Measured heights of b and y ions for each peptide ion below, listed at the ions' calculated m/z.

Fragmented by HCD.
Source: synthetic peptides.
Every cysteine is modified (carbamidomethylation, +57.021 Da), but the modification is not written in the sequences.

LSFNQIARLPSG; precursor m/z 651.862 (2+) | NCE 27
- 201.1234 (16) [b(2)]
- 260.1241 (100) [y(3)]
- 348.1918 (2) [b(3)]
- 373.2082 (18) [y(4)]
- 421.2481 (2) [y(8)++]
- 462.2347 (9) [b(4)]
- 465.7614 (20) [b(8)++]
- 478.2696 (3) [y(9)++]
- 522.3035 (8) [b(9)++]
- 529.3093 (34) [y(5)]
- 551.8038 (13) [y(10)++]
- 570.8298 (5) [b(10)++]
- 590.2933 (16) [b(5)]
- 595.3198 (4) [y(11)++]
- 600.3464 (91) [y(6)]
- 614.3458 (5) [b(11)++]
- 703.3774 (6) [b(6)]
- 713.4304 (61) [y(7)]
- 774.4145 (3) [b(7)]
- 841.4890 (30) [y(8)]
- 930.5156 (27) [b(8)]
- 955.5320 (32) [y(9)]
- 1043.5996 (63) [b(9)]
- 1102.6003 (13) [y(10)]
- 1189.6324 (9) [y(11)]

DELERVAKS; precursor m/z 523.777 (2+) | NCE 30
- 106.0499 (11) [y(1)]
- 234.1448 (32) [y(2)]
- 245.0768 (81) [b(2)]
- 305.1819 (10) [y(3)]
- 322.1559 (2) [b(5)++]
- 358.1609 (9) [b(3)]
- 371.6901 (3) [b(6)++]
- 401.7427 (29) [y(7)++]
- 404.2504 (2) [y(4)]
- 407.2087 (2) [b(7)++]
- 466.2640 (27) [y(8)++]
- 471.2562 (12) [b(8)++]
- 487.2035 (2) [b(4)]
- 560.3515 (15) [y(5)]
- 643.3046 (13) [b(5)]
- 689.3940 (32) [y(6)]
- 742.3730 (24) [b(6)]
- 802.4781 (39) [y(7)]
- 813.4101 (100) [b(7)]
- 941.5051 (6) [b(8)]

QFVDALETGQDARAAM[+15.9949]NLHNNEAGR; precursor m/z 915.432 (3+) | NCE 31
- 175.1190 (9) [y(1)]
- 232.1404 (5) [y(2)]
- 276.1343 (59) [b(2)]
- 303.1775 (21) [y(3)]
- 375.2027 (30) [b(3)]
- 399.1861 (9) [y(7)++]
- 432.2201 (5) [y(4)]
- 490.2296 (5) [b(4)]
- 546.2631 (8) [y(5)]
- 561.2667 (9) [b(5)]
- 660.3060 (20) [y(6)]
- 735.3549 (5) [y(13)++]
- 770.8735 (90) [y(14)++]
- 797.3649 (19) [y(7)]
- 828.3870 (10) [y(15)++]
- 892.4163 (11) [y(16)++]
- 904.4411 (18) [b(8)]
- 920.9270 (47) [y(17)++]
- 971.4509 (80) [y(18)++]
- 1024.4918 (5) [y(9)]
- 1035.9722 (100) [y(19)++]
- 1092.5142 (68) [y(20)++]
- 1128.0327 (54) [y(21)++]
- 1185.5461 (89) [y(22)++]
- 1235.0804 (68) [y(23)++]

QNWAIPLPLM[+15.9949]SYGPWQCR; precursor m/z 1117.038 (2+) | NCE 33
- 175.1190 (5) [y(1)]
- 243.1088 (55) [b(2)]
- 335.1496 (8) [y(2)]
- 429.1881 (62) [b(3)]
- 463.2082 (8) [y(3)]
- 500.2252 (100) [b(4)]
- 613.3093 (24) [b(5)]
- 705.8183 (35) [y(11)++]
- 746.3403 (12) [y(5)]
- 803.3617 (32) [y(6)]
- 810.8867 (14) [y(13)++]
- 823.4461 (2) [b(7)]
- 867.4287 (4) [y(14)++]
- 966.4250 (11) [y(7)]
- 1053.4570 (20) [y(8)]
- 1200.4924 (5) [y(9)]
- 1410.6293 (42) [y(11)]
- 1523.7134 (4) [y(12)]
- 1620.7661 (89) [y(13)]

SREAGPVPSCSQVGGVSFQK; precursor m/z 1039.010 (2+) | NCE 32
- 147.1128 (4) [y(1)]
- 244.1404 (3) [b(2)]
- 275.1714 (19) [y(2)]
- 373.1830 (4) [b(3)]
- 422.2398 (16) [y(3)]
- 444.2201 (12) [b(4)]
- 501.2416 (9) [b(5)]
- 509.2718 (35) [y(4)]
- 608.3402 (3) [y(5)]
- 665.3617 (8) [y(6)]
- 678.3223 (3) [b(13)++]
- 697.3628 (100) [b(7)]
- 722.3832 (27) [y(7)]
- 735.3437 (4) [b(15)++]
- 821.4516 (11) [y(8)]
- 881.4476 (4) [b(9)]
- 965.9575 (3) [b(19)++]
- 1036.5422 (4) [y(10)]
- 1041.4781 (4) [b(10)]
- 1128.5103 (3) [b(11)]
- 1256.5688 (6) [b(12)]
- 1355.6372 (13) [b(13)]
- 1380.6576 (28) [y(13)]
- 1568.7485 (8) [b(16)]